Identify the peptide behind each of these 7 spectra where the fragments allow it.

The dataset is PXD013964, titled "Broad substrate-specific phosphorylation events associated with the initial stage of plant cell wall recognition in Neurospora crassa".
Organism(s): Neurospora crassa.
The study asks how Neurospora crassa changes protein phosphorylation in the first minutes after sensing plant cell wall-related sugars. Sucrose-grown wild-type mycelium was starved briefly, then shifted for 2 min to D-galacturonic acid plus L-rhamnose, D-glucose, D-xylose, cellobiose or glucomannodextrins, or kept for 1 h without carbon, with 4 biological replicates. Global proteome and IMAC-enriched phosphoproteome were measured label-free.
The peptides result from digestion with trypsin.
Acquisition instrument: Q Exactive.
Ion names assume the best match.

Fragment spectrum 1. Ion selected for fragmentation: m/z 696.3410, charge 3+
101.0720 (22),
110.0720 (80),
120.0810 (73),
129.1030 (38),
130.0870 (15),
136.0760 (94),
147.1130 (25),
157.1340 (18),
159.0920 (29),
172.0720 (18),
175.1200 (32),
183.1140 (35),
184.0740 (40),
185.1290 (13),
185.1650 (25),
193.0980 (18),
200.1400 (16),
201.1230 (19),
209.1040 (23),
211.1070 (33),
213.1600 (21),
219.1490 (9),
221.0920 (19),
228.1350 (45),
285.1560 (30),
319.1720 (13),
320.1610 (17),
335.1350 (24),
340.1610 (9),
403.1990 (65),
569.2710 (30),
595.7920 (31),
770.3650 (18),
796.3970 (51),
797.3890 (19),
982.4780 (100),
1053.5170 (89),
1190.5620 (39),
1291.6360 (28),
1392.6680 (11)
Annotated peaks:
- 101.07: Imm-Q
- 110.07: Imm-H
- 120.08: Imm-F
- 136.08: Imm-Y
- 159.09: Imm-W
- 172.07: NG internal
- 175.12: y1
- 193.10: GY-CO internal
- 200.14: a2
- 209.10: HA internal
- 211.11: b2-NH3
- 221.09: GY internal
- 228.14: b2
- 285.16: b3
- 319.17: y3
- 320.16: GYV internal
- 335.14: NGY internal
- 340.16: y6-H2O++
- 569.27: y5
- 595.79: y10++
- 770.37: y13++
- 796.40: y7
- 982.48: y8
- 1053.52: y9
- 1190.56: y10
- 1291.64: y11
- 1392.67: y12
Peptide call: LNGYVFTTHAWVQSYGSR via the M+1 peak
ID confidence: fairly high, 85%
Formula: C96H136N26O27
Residues whose order the peaks leave open: L1-N2, Y4-V5, V12-Q13, S14-Y15, G16-S17

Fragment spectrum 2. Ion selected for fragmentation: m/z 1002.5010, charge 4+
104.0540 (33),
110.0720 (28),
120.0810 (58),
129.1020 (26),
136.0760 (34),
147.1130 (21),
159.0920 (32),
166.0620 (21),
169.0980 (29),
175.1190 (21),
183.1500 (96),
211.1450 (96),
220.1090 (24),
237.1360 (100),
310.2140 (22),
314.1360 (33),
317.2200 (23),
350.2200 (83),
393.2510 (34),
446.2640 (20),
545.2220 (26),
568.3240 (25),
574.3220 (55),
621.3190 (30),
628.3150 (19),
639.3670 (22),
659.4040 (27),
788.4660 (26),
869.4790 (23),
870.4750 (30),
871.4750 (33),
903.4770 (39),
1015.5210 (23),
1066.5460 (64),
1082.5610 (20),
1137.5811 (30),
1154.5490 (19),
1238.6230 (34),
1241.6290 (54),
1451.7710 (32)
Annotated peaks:
- 104.05: Imm-M
- 110.07: Imm-H
- 120.08: Imm-F
- 129.10: y1-H2O
- 136.08: Imm-Y
- 147.11: y1
- 159.09: Imm-W
- 183.15: PI-CO internal
- 211.15: PI internal
- 237.14: b2
- 310.21: PIV internal
- 317.22: y3
- 350.22: b3
- 446.26: y4
- 568.32: b5
- 574.32: y6
- 628.32: b11++
- 639.37: b6
- 788.47: y8
- 903.48: y9
- 1066.55: y10
- 1137.58: y11
- 1154.55: b22-H2O++
- 1238.62: y12
Peptide call: VHIFAATSQNWLAMSHGSATQSMPIVTAYDTLGAEGLK via the M+3 peak
ID confidence: fairly high, 85%
Formula: C177H275N47O55S2
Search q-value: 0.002
Residues whose order the peaks leave open: V1-H2, F4-A5, T7-W11, L12-V26, T31-L32, G33-A34, G36-L37

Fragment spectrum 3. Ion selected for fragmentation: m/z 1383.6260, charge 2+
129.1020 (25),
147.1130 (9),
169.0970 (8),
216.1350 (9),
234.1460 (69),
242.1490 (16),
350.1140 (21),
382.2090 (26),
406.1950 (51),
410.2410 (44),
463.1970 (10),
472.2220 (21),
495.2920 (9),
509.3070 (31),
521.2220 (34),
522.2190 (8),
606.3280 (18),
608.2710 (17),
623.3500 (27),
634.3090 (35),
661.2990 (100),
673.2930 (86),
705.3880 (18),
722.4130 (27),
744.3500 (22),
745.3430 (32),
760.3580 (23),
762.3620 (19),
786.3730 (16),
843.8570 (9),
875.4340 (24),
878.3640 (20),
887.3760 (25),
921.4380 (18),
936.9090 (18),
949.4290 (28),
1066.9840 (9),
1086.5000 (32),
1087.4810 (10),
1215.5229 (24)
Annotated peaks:
- 129.10: y1-H2O
- 147.11: y1
- 216.14: y2-H2O
- 234.15: y2
- 242.15: IQ internal
- 406.20: y4
- 521.22: y5
- 634.31: y6
- 673.29: b6
- 744.35: y7-H2O
- 745.34: y7-NH3
- 762.36: y7
- 786.37: b7
- 949.43: b8
- 1066.98: b18++
- 1086.50: b9
- 1215.52: b10
Peptide call: TREGNDLYHEMQ(deam)ETSVIQLDGDSK
ID confidence: fairly high, 85%
Formula: C114H180N32O46S
Residues whose order the peaks leave open: T1-D6, M11-I17, G21-D22

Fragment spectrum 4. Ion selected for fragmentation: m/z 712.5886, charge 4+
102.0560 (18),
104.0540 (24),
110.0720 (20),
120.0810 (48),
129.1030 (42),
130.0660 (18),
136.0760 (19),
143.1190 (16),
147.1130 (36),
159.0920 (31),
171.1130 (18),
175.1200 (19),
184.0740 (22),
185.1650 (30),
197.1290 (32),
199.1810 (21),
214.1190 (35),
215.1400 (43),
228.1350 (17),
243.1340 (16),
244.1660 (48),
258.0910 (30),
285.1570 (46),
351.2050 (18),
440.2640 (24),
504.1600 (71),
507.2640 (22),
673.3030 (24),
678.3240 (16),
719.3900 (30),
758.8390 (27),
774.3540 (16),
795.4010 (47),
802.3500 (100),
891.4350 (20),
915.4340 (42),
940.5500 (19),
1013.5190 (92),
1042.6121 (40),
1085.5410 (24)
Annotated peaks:
- 102.06: Imm-E
- 104.05: Imm-M
- 110.07: Imm-H
- 129.10: y1-H2O
- 136.08: Imm-Y
- 147.11: y1
- 159.09: Imm-W
- 504.16: PC(cam)MD internal
- 507.26: y8++
- 673.30: b6
- 758.84: y12++
- 774.35: a7
- 802.35: b7
- 915.43: b8
- 1013.52: y8
- 1085.54: b10
Peptide call: RGEGSWEILGIMPC(cam)MDPPRHDTYK via the M+2 peak
ID confidence: fairly high, 90%
Formula: C123H189N35O37S3
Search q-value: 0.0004
Residues whose order the peaks leave open: R1-W6, L9-G10, I11-M12, P13-D16, P17-Y23

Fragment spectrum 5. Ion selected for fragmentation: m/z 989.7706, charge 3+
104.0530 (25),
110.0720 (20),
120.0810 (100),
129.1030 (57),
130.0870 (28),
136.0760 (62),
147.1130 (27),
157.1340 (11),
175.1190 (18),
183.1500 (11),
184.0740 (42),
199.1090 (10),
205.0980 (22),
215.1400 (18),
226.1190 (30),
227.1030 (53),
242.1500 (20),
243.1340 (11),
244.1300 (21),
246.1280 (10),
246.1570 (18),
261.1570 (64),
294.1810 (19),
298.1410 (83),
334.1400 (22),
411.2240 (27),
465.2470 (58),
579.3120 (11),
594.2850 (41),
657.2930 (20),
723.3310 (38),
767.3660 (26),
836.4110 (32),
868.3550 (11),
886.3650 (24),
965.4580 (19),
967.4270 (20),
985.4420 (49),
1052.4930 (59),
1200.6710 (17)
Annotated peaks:
- 104.05: Imm-M
- 120.08: Imm-F
- 129.10: y1-H2O
- 130.09: y1-NH3
- 136.08: Imm-Y
- 147.11: y1
- 199.11: PE-CO internal
- 205.10: b2
- 215.14: EL-CO internal
- 227.10: PE internal
- 243.13: EL internal
- 244.13: y2-NH3
- 261.16: y2
- 298.14: PEA internal
- 334.14: b3
- 411.22: PEAL internal
- 465.25: y4
- 594.29: y5
- 657.29: PEALMD internal
- 723.33: y6
- 836.41: y7
- 868.36: b8-H2O
- 886.37: b8
- 965.46: y8
- 967.43: b9-H2O
- 985.44: b9
- 1052.49: y9
Peptide call: FGEFGGQYVPEALMDC(cam)LSELEEGFNK via the M+1 peak
ID confidence: fairly high, 90%
Formula: C132H192N30O44S2
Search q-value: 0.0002
Residues whose order the peaks leave open: F1-G2, F4-Y8, P10-L17, G23-F24

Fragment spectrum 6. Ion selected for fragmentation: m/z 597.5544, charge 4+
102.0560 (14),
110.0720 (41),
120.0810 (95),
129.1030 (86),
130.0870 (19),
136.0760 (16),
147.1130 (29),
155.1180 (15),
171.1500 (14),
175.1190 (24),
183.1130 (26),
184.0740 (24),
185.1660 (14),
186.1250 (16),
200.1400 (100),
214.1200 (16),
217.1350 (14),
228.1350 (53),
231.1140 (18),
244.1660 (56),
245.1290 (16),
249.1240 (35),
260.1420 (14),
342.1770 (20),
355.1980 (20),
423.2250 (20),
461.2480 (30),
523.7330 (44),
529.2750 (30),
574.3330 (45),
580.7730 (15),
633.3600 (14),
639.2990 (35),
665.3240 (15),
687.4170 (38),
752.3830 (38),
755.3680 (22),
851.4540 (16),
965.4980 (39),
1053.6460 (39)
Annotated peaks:
- 102.06: Imm-E
- 110.07: Imm-H
- 120.08: Imm-F
- 129.10: y1-H2O
- 130.09: y1-NH3
- 147.11: y1
- 244.17: y2
- 355.20: y3-H2O
- 423.23: y7++
- 523.73: b9++
- 633.36: y5
- 665.32: b12++
Peptide call: N(deam)AIEHDDIHIVAVNDPFIEPK
ID confidence: medium, 80%

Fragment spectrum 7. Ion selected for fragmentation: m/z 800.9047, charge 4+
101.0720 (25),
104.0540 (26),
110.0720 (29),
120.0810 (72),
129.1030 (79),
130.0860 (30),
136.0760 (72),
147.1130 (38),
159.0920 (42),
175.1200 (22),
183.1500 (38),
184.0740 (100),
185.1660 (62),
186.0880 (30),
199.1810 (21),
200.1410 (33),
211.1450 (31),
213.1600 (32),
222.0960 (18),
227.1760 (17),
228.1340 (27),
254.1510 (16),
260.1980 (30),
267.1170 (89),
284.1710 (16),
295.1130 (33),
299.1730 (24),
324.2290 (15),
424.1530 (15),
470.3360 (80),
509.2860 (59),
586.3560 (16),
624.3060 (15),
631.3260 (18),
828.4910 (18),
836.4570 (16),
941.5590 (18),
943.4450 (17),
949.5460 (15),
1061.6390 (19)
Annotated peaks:
- 101.07: Imm-Q
- 110.07: Imm-H
- 120.08: Imm-F
- 129.10: y1-H2O
- 130.09: y1-NH3
- 136.08: Imm-Y
- 147.11: y1
- 159.09: Imm-W
- 185.17: a2
- 213.16: b2
- 284.17: y2
- 509.29: y4
- 624.31: y5
- 836.46: y7
- 949.55: y8
Peptide call: VLNSYWINQDSTYKYFEVILVDPQHK via the M+1 peak
ID confidence: very low, 30%
Other contenders: VLNSYWIN(deam)QDSTYKYFEVILVDPQHK - very low, 25%; VLN(deam)SYWINQDSTYKYFEVILVDPQHK - very low, 25%; VLNSYWINQ(deam)DSTYKYFEVILVDPQHK - very low, 5%